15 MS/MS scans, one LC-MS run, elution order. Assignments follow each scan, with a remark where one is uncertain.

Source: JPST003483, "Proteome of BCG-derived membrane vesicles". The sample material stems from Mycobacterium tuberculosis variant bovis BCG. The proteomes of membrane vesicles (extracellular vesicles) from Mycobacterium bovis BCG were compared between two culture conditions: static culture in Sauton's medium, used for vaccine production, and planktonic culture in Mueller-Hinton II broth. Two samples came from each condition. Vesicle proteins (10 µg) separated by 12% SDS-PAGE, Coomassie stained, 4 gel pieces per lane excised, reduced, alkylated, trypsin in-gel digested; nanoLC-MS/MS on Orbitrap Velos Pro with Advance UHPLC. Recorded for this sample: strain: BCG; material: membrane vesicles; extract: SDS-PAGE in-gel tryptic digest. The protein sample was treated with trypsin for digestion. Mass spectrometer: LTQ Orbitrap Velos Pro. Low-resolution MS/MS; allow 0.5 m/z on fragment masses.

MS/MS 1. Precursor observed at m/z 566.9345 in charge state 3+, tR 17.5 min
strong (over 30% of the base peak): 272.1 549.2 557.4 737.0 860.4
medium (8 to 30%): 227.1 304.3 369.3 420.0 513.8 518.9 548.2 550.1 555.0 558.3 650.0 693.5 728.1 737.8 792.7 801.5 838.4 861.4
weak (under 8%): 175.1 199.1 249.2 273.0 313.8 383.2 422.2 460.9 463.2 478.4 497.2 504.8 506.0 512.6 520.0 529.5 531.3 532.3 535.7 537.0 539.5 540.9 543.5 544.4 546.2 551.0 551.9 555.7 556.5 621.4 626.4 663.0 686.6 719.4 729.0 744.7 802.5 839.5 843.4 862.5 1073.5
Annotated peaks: y1 = 175.1, y2 = 272.1, y3 = 369.3, y4 2+ = 249.2, y5 = 626.4, y7 = 838.4, y7 2+ = 420.0, y8 2+ = 463.2, y9 2+ = 513.8, y11 2+ = 621.4, y12 2+ = 650.0, y13 2+ = 693.5, y14 2+ = 737.0, y15 2+ = 801.5, b2 = 227.1, b11 = 1073.5, y14-H2O 2+ = 728.1, b4-H2O = 383.2, b9-H2O 2+ = 422.2, a2 = 199.1, y7 M+1 = 839.5
Top candidate: PESSGSQTSPDEKPPR
Estimated probability: 0.99
Mass error: -2.3 ppm; Explained intensity: 46%; Cleavage: one end was not made by the enzyme

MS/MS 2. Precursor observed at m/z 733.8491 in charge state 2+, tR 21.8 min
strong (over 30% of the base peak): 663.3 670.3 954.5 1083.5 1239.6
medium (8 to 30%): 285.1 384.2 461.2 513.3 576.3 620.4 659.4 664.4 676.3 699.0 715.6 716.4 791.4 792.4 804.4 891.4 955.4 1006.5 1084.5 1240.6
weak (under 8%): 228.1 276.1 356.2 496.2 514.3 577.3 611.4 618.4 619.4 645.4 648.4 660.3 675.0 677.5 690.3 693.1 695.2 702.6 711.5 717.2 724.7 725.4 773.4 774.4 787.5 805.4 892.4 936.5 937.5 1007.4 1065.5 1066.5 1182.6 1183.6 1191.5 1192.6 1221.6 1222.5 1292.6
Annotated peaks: y2 = 276.1, y4 = 461.2, y5 = 576.3, y6 = 663.3, y7 = 791.4, y8 = 954.5, y9 = 1083.5, y10 = 1182.6, y11 = 1239.6, y11 2+ = 620.4, b2 = 228.1, b3 = 285.1, b4 = 384.2, b5 = 513.3, b6 = 676.3, b7 = 804.4, b8 = 891.4, b9 = 1006.5, b11 = 1191.5, b12 = 1292.6, y6-H2O = 645.4, y7-H2O = 773.4, y8-H2O = 936.5, y9-H2O = 1065.5, y9-NH3 = 1066.5, y11-H2O = 1221.6, b5-NH3 = 496.2, b7-NH3 = 787.5, a4 = 356.2, a6 = 648.4, b5 M+1 = 514.3, y5 M+1 = 577.3, y6 M+1 = 664.4, b6 M+1 = 677.5, y7 M+1 = 792.4, b7 M+1 = 805.4, b8 M+1 = 892.4, y8 M+1 = 955.4, b9 M+1 = 1007.4, y9 M+1 = 1084.5, y10 M+1 = 1183.6, b11 M+1 = 1192.6, y11 M+1 = 1240.6
Top candidate: [Carbamidomethyl]-AVGVEYQSDGQTR
Estimated probability: 0.70

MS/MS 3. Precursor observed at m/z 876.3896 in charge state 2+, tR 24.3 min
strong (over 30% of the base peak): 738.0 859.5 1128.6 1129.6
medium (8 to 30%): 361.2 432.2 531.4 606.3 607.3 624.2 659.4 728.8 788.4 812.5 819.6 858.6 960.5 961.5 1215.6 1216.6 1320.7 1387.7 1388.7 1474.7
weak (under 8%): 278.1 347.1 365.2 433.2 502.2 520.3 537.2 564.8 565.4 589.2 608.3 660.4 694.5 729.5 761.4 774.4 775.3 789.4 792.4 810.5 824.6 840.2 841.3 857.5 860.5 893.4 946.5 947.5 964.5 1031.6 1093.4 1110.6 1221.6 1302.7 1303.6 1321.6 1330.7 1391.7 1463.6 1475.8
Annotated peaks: y3 = 361.2, y4 = 432.2, y5 = 531.4, y6 = 659.4, y7 = 788.4, y8 = 859.5, y9 = 960.5, y10 = 1031.6, y11 = 1128.6, y11 2+ = 564.8, y12 = 1215.6, y13 = 1330.7, y14 = 1387.7, y14 2+ = 694.5, y15 = 1474.7, y15 2+ = 738.0, y16 2+ = 819.6, b2 = 278.1, b3 = 365.2, b5 = 537.2, b6 = 624.2, b8 = 792.4, b9 = 893.4, b10 = 964.5, b11 = 1093.4, b12 = 1221.6, b13 = 1320.7, b14 = 1391.7, y11-H2O = 1110.6, y15-H2O 2+ = 728.8, b3-H2O = 347.1, b5-NH3 = 520.3, b6-H2O = 606.3, b6-NH3 = 607.3, b8-H2O = 774.4, b8-NH3 = 775.3, b10-H2O = 946.5, b10-NH3 = 947.5, b13-H2O = 1302.7, b13-NH3 = 1303.6, y4 M+1 = 433.2, y6 M+1 = 660.4, y7 M+1 = 789.4, y8 M+1 = 860.5, y9 M+1 = 961.5, y11 M+1 = 1129.6, y12 M+1 = 1216.6, b13 M+1 = 1321.6, y14 M+1 = 1388.7, y15 M+1 = 1475.8
Top candidate: NYSGDSPATAQ[Deamidated]QVAADR
Estimated probability: 0.95
Mass error: -6.4 ppm; Explained intensity: 87%; From protein: UPF0182 protein Rv3193c (Rv3193c, P9WFL3); Location: 346-362

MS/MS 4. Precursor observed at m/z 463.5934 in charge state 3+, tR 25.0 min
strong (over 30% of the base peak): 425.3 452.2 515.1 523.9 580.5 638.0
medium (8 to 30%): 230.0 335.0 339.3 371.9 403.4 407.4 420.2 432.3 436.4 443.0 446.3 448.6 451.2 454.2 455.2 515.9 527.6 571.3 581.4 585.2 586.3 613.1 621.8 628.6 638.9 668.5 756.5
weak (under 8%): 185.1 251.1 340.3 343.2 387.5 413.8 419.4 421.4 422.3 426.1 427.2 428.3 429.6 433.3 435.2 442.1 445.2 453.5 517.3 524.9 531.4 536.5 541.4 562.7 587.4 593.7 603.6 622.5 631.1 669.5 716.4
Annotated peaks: y4 = 432.3, y5 = 531.4, y6 = 668.5, y6 2+ = 335.0, y7 2+ = 403.4, y9 2+ = 523.9, y10 2+ = 580.5, y11 2+ = 638.0, b2 = 230.0, b3 = 343.2, b11 2+ = 621.8, b4-NH3 = 454.2, y6 M+1 = 669.5
Top candidate: NN[Deamidated]LQLHHVLATK
Estimated probability: 0.90
Other possibilities: N[Deamidated]NLQLHHVLATK 0.10
The doubt is over which residue is modified.
Mass error: +0.8 ppm; Explained intensity: 36%; From protein: Probable fatty acid methyltransferase Rv3720 (Rv3720, O69687); Location: 399-410

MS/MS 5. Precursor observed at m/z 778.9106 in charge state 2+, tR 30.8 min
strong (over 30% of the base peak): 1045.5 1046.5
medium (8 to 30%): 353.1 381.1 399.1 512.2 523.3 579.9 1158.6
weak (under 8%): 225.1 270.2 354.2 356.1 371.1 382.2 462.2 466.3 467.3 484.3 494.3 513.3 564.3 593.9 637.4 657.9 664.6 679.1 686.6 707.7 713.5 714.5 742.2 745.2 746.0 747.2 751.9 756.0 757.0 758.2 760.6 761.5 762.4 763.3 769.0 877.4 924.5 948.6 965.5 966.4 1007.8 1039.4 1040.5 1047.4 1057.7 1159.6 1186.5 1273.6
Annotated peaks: no ion series assigned
Top candidate: no peptide assigned

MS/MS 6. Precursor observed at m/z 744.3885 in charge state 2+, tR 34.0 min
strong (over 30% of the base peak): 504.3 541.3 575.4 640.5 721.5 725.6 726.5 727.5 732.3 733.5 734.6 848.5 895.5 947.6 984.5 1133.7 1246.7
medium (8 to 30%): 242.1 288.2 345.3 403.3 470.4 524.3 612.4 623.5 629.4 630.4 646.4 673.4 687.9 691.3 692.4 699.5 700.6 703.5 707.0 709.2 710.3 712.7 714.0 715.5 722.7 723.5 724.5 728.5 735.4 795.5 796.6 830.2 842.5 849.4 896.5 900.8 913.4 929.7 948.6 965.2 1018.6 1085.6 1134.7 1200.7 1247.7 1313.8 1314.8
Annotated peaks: y2 = 288.2, y3 = 403.3, y4 = 504.3, y5 = 575.4, y6 = 646.4, y7 = 733.5, y8 = 848.5, y9 = 947.6, y10 = 1018.6, y11 = 1133.7, y12 = 1246.7, b4 = 470.4, b5 = 541.3, b6 = 640.5, b8 = 842.5, b9 = 913.4, b10 = 984.5, b11 = 1085.6, b12 = 1200.7, b13 = 1313.8, y6-NH3 = 629.4, b9-H2O = 895.5, a6 = 612.4, y8 M+1 = 849.4, b9-H2O M+1 = 896.5, y9 M+1 = 948.6, y11 M+1 = 1134.7, y12 M+1 = 1247.7, b13 M+1 = 1314.8
Top candidate: [Carbamidomethyl]-ALLDAVDSAATDIR
Estimated probability: 0.70

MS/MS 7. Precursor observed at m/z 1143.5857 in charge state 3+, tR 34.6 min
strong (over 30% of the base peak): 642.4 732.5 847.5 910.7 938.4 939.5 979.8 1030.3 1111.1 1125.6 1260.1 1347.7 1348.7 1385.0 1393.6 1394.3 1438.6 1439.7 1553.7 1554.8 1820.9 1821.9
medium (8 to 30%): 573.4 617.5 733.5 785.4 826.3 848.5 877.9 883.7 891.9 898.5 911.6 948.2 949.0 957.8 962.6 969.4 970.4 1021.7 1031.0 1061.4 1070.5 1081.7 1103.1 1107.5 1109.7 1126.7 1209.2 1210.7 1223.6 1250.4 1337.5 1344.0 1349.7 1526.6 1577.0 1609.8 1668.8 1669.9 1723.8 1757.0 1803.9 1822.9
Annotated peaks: y6 = 642.4, y8 = 883.7, y10 = 1125.6, y16 = 1668.8, y25 2+ = 1260.1, y32 2+ = 1609.8, b9 = 910.7, b12 = 1223.6, b25 2+ = 1209.2, b27 2+ = 1337.5, b28 2+ = 1394.3, b31 2+ = 1526.6, b9 M+1 = 911.6, y10 M+1 = 1126.7, y16 M+1 = 1669.9
Top candidate: LPNLSAGAWPTDGPPQTGTLGSGQLQ[Deamidated]QLPPATTR
Estimated probability: 0.40
Other possibilities: LPNLSAGAWPTDGPPQTGTLGSGQLQQ[Deamidated]LPPATTR 0.15
The doubt is over which residue is modified.

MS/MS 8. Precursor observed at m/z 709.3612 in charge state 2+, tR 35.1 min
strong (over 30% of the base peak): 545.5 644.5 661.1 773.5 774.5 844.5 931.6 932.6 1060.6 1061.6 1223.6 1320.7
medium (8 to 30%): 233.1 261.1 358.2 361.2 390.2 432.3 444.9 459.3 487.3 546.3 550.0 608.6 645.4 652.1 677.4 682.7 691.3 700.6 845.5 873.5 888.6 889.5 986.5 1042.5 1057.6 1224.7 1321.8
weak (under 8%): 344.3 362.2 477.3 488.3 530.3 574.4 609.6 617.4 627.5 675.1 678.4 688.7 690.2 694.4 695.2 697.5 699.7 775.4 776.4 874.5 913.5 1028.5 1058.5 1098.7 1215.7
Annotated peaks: y2 = 361.2, y3 = 432.3, y4 = 545.5, y5 = 644.5, y6 = 773.5, y7 = 844.5, y8 = 931.6, y9 = 1060.6, y10 = 1223.6, y11 = 1320.7, y11 2+ = 661.1, b3 = 358.2, b4 = 487.3, b5 = 574.4, b8 = 873.5, b9 = 986.5, b10 = 1057.6, y2-NH3 = 344.3, y8-H2O = 913.5, y9-H2O = 1042.5, a4 = 459.3, a6 = 617.4, a11 = 1215.7, p-H2O 2+ = 700.6, b4 M+1 = 488.3, y7 M+1 = 845.5, b8 M+1 = 874.5, y8 M+1 = 932.6, b10 M+1 = 1058.5, y9 M+1 = 1061.6, y10 M+1 = 1224.7, y11 M+1 = 1321.8
Top candidate: PPYESAEVLAWR
Estimated probability: 0.99
Mass error: +2.9 ppm; Explained intensity: 73%; From protein: Choline-sulfatase (betC, A0A0E7ZCA2); Location: 19-30; Cleavage: one end was not made by the enzyme

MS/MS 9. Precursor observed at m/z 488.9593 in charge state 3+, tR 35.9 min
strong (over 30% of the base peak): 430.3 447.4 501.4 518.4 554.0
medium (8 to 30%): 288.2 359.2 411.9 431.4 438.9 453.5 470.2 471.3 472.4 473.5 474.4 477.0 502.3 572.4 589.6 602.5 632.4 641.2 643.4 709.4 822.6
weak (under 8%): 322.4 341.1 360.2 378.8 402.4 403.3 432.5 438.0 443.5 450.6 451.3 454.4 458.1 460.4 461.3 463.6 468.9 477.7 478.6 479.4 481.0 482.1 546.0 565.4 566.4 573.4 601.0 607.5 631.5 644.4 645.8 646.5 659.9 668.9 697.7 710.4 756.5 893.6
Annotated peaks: y2 = 288.2, y3 = 359.2, y4 = 430.3, y5 = 501.4, y6 = 572.4, y7 = 643.4, y7 2+ = 322.4, y8 = 756.5, y8 2+ = 378.8, b6 = 709.4, b7 = 822.6, b7 2+ = 411.9, b8 = 893.6, b8 2+ = 447.4, b10 2+ = 518.4, b11 2+ = 554.0, b12 2+ = 589.6, a4 = 471.3, y3 M+1 = 360.2, y4 M+1 = 431.4, y5 M+1 = 502.3, y6 M+1 = 573.4, y7 M+1 = 644.4, b6 M+1 = 710.4
Top candidate: [Carbamidomethyl]-GLRDPLLAAAAALR
Estimated probability: 0.65
Other possibilities: GLRD[Carbamidomethyl]PLLAAAAALR 0.05
The doubt is over which residue is modified.

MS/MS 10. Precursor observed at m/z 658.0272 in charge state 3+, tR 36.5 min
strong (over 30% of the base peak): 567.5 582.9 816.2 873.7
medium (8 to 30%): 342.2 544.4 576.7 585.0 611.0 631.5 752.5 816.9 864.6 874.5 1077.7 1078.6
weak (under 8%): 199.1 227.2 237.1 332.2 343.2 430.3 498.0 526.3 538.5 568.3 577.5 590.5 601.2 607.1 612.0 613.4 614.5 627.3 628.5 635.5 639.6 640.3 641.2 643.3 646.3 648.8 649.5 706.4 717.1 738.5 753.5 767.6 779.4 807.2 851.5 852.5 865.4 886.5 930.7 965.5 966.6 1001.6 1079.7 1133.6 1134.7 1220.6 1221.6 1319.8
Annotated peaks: y3 = 332.2, y8 = 965.5, y10 = 1133.6, y10 2+ = 567.5, y11 = 1220.6, y11 2+ = 611.0, y12 = 1319.8, y13 2+ = 717.1, y14 2+ = 767.6, y15 2+ = 816.2, y16 2+ = 873.7, b2 = 227.2, b3 = 342.2, b7 = 752.5, y16-H2O 2+ = 864.6, a2 = 199.1, b7 M+1 = 753.5, y8 M+1 = 966.6, y11 M+1 = 1221.6
Top candidate: LLDPTIVSPAFT[Dehydrated]QFQQGK
Estimated probability: 0.70

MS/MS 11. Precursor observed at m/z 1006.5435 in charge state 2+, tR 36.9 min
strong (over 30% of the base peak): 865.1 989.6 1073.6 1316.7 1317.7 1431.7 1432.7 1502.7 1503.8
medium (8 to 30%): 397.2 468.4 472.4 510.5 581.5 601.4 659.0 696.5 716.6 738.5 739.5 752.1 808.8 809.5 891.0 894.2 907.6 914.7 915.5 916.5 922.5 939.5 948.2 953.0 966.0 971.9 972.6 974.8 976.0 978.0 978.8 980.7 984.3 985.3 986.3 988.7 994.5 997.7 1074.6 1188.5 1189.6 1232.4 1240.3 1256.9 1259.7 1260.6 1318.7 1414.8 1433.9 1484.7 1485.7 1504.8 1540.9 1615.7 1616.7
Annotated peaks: y4 = 472.4, y5 = 601.4, y6 = 738.5, y7 = 809.5, y8 = 972.6, y9 = 1073.6, y10 = 1188.5, y11 = 1259.7, y12 = 1316.7, y12 2+ = 659.0, y13 = 1431.7, y13 2+ = 716.6, y14 = 1502.7, y14 2+ = 752.1, y15 = 1615.7, y16 2+ = 865.1, y17 2+ = 914.7, b4 = 397.2, b5 = 510.5, b6 = 581.5, b7 = 696.5, b10 = 939.5, b15 = 1540.9, y14-H2O = 1484.7, b10-NH3 = 922.5, p-H2O 2+ = 997.7, y6 M+1 = 739.5, y9 M+1 = 1074.6, y10 M+1 = 1189.6, y11 M+1 = 1260.6, y12 M+1 = 1317.7, y13 M+1 = 1432.7, y14 M+1 = 1503.8, y15 M+1 = 1616.7
Top candidate: AIVLLAN[Deamidated]GADTYAHELLAR
Estimated probability: 0.99
Mass error: -0.7 ppm; Explained intensity: 70%; From protein: Uncharacterized GMC-type oxidoreductase Rv0492c (Rv0492c, P9WMV7); Location: 102-120

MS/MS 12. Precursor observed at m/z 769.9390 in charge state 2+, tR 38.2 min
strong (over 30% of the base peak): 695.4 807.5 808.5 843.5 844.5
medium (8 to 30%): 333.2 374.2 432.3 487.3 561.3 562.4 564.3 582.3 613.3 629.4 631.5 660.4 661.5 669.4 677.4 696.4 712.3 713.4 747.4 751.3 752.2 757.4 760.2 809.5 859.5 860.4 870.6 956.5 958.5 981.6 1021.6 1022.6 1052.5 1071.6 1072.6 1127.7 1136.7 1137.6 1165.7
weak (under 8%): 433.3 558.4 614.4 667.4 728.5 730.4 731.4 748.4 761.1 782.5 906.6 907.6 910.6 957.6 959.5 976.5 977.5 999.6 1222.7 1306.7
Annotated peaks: y4 = 374.2, y5 = 487.3, y6 = 558.4, y7 = 629.4, y8 = 757.4, y9 = 870.6, y10 = 999.6, y11 = 1127.7, y11 2+ = 564.3, b6 = 669.4, b7 = 782.5, b8 = 910.6, b9 = 981.6, b10 = 1052.5, b11 = 1165.7
Top candidate: [Carbamidomethyl]-VAALQEIQAAIGAAR
Estimated probability: 0.40

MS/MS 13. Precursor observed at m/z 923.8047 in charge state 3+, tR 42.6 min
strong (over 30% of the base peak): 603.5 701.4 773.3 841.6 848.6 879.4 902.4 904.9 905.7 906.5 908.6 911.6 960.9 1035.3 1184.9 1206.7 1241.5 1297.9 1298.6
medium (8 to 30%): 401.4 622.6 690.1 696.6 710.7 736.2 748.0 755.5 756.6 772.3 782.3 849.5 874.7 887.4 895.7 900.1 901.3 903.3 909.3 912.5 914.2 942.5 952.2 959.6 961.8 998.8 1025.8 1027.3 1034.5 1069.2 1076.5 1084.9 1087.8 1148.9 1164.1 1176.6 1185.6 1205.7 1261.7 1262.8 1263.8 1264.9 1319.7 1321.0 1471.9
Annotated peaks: y3 = 401.4, y6 = 701.4, y7 = 848.6, y10 = 1205.7, y10 2+ = 603.5, y11 = 1262.8, y12 = 1319.7, y16 2+ = 841.6, y17 2+ = 905.7, y18 2+ = 998.8, b8 = 773.3, b16 2+ = 782.3, b18 2+ = 904.9, b19 2+ = 960.9, b20 2+ = 1034.5, b21 2+ = 1084.9, b23 2+ = 1184.9, b24 2+ = 1241.5, b25 2+ = 1297.9, b9-NH3 = 942.5, b19-H2O 2+ = 952.2, y7 M+1 = 849.5, y11 M+1 = 1263.8
Top candidate: QTAASSNLWQSSSTGGPFLFTQALLR picked at isotope +1
Estimated probability: 0.99
Explained intensity: 46%; From protein: Probable arabinosyltransferase A (embA, P9WNL9); Location: 1013-1038

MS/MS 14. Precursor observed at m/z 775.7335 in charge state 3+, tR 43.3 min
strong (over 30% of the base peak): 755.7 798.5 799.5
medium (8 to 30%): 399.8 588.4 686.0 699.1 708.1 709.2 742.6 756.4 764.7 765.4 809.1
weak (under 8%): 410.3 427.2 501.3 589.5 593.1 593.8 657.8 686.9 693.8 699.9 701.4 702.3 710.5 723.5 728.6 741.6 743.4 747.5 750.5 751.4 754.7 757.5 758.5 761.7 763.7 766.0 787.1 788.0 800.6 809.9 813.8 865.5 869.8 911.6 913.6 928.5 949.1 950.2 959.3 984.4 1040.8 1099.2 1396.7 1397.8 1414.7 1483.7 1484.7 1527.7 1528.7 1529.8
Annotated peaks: y5 = 501.3, y6 = 588.4, y7 = 701.4, y8 = 798.5, y8 2+ = 399.8, y9 = 911.6, y15 2+ = 809.1, b4 = 410.3, b6 = 709.2, b10 2+ = 593.1, b12 2+ = 708.1, b13 = 1527.7, b13 2+ = 764.7, b12-H2O = 1396.7, b12-H2O 2+ = 699.1, b13-H2O 2+ = 755.7, y6 M+1 = 589.5, y7 M+1 = 702.3, y8 M+1 = 799.5, b13 M+1 = 1528.7
Top candidate: APQLWLPPLDETIPLSAALAR plus an iron(III) ion in place of three protons (+52.911 Da), site not determined
Estimated probability: 0.40

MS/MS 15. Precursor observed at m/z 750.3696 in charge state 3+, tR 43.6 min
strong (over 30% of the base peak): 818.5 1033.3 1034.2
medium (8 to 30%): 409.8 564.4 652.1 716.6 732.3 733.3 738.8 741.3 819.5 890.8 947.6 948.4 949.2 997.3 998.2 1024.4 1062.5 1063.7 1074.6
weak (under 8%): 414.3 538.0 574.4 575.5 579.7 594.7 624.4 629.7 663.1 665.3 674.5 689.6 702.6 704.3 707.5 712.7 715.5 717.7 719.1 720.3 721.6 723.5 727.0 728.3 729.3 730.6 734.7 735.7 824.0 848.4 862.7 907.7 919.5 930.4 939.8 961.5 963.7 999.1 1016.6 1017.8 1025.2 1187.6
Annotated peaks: y6 = 574.4, y8 = 818.5, y8 2+ = 409.8, y9 = 947.6, y10 = 1062.5, y16 2+ = 890.8, y18 2+ = 997.3, y19 2+ = 1033.3, b8 = 848.4, b9 = 961.5, b10 = 1074.6, b11 = 1187.6, b12 2+ = 652.1, b13 2+ = 716.6, b19 2+ = 1016.6, y8 M+1 = 819.5
Top candidate: ALAVDPEVLLLDEPFGALDAK with an iron(III) ion in place of three protons (+52.911 Da); the site is not settled
Estimated probability: 0.90
From protein: Sulfate/thiosulfate import ATP-binding protein CysA (cysA, P9WQM1); Location: 148-168